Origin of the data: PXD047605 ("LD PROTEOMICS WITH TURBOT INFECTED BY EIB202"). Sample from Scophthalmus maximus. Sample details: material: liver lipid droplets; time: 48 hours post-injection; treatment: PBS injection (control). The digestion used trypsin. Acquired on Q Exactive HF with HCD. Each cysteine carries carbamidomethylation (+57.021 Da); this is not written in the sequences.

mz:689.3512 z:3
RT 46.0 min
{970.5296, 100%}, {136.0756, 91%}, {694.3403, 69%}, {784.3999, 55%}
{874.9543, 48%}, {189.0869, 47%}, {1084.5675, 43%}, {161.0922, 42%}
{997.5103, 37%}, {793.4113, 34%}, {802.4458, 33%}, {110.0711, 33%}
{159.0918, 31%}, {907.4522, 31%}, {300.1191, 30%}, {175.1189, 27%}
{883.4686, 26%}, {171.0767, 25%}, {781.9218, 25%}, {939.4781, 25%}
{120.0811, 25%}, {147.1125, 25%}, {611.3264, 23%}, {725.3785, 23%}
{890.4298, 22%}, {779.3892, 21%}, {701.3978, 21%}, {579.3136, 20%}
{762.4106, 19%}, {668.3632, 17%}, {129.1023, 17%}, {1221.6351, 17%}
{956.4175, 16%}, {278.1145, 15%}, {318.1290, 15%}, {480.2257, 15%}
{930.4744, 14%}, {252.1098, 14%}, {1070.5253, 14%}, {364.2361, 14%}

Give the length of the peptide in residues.
18 amino acid residues.

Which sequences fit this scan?
TSEWLDIHNPATNEVIAR (99%)

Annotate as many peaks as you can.
| m/z | ion |
|---|---|
| 110.0711 | imm H |
| 159.0918 | imm W |
| 161.0922 | a2 |
| 171.0767 | b2-H2O |
| 175.1189 | y1 |
| 189.0869 | b2 |
| 252.1098 | int(HN) |
| 300.1191 | b3-H2O |
| 318.1290 | b3 |
| 611.3264 | y11++ |
| 701.3978 | y6 |
| 725.3785 | y13++ |
| 781.9218 | y14++ |
| 802.4458 | y7 |
| 874.9543 | y15++ |
| 930.4744 | y16-H2O++ |
| 939.4781 | y16++ |
| 970.5296 | y9 |
| 1084.5675 | y10 |
| 1221.6351 | y11 |

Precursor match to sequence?
The calculated m/z is 689.3482, so the error is +4.3 ppm.

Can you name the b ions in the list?
b2 and b3.

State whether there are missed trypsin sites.
None were missed.